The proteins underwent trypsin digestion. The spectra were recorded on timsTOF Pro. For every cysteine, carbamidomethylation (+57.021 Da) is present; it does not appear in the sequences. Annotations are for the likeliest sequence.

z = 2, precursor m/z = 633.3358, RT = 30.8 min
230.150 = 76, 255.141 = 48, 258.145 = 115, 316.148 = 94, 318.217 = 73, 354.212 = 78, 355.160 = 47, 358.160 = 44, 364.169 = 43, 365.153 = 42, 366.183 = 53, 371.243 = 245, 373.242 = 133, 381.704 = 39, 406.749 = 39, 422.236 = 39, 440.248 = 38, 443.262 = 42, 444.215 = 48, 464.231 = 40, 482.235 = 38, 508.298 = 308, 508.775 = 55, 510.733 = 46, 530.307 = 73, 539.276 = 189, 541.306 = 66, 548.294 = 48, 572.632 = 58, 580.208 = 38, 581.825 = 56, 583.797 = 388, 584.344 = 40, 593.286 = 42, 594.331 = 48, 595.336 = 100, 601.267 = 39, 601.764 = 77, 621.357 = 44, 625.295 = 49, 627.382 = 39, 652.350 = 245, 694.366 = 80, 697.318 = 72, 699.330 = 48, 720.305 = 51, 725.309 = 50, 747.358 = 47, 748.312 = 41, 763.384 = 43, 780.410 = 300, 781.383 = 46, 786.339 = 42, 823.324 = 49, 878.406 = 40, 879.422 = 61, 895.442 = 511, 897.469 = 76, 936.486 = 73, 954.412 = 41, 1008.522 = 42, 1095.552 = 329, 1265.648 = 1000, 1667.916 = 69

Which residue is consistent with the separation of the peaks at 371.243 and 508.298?
A difference of 137.055 is observed; it matches histidine (H), residue mass 137.059.

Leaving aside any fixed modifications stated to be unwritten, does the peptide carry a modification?
No, nothing to report.

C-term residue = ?
R = arginine.

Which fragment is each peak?
b9 = 895.442, y11++ = 583.797, y10 = 1095.552, y4 = 508.298, y7 = 780.410, y3 = 371.243, y6 = 652.350, y10-H2O++ = 539.276, b3 = 258.145, y5 = 595.336, internal SLD = 316.148, y3-NH3 = 354.212, a3 = 230.150, y7-NH3 = 763.384, y9 = 1008.522, b9-NH3 = 878.406, y7-H2O++ = 381.704

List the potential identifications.
VASLDQGSHPVR
Match confidence: 99%

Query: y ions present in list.
y3, y4, y5, y6, y7, y9, y10 and y11.

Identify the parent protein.
Meiotically up-regulated gene 190 protein (mug190, Q9USG8), residues 275 to 286.

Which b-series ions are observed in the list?
b3 and b9.

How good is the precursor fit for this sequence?
Since the calculated m/z is 633.3335, the error works out to +3.7 ppm.